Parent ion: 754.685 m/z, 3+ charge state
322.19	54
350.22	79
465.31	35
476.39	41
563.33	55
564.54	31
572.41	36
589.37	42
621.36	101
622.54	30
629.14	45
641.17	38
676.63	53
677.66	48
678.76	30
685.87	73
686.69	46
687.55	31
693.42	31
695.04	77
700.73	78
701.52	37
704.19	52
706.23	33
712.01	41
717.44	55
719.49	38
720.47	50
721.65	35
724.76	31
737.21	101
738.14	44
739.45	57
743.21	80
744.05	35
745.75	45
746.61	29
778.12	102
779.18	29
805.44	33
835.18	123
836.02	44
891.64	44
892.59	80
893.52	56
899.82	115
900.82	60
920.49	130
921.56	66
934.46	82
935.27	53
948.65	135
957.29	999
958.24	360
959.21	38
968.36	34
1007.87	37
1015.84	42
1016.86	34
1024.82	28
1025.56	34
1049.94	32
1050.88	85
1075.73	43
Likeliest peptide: YWDENGQLHNLGDVPFETK
Reliability: 99%
Modified residues: none; Elemental formula: C102H144N26O33; Matched intensity: 41%; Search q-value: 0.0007; Precursor neutral mass: 2261.033 Da; Order taken from the database: Y1-W2, G6-L11, G12-D13, P15-K19
Fragment annotation: 322.19 a2 | 350.22 b2 | 465.31 b3 | 621.36 y5 | 622.54 y5 iso1 | 720.47 y6 | 737.21 a6 | 778.12 y14++ | 835.18 y15++ | 892.59 y8 | 899.82 y16++ | 934.46 b16-H2O++ | 957.29 y17++

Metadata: Taxonomy: Clostridioides difficile 050-P50-2011. Sample conditions: material: cells (cytoplasmic proteome); genotype: wild type; treatment: high iron; dose: 15 µM iron; time: exponential growth phase; medium: Clostridium difficile minimal medium (CDMM). Protein digestion was performed with trypsin. Data were collected with CID fragmentation on LTQ Orbitrap Elite. Fragment masses are of low resolution, good to about 0.5 m/z.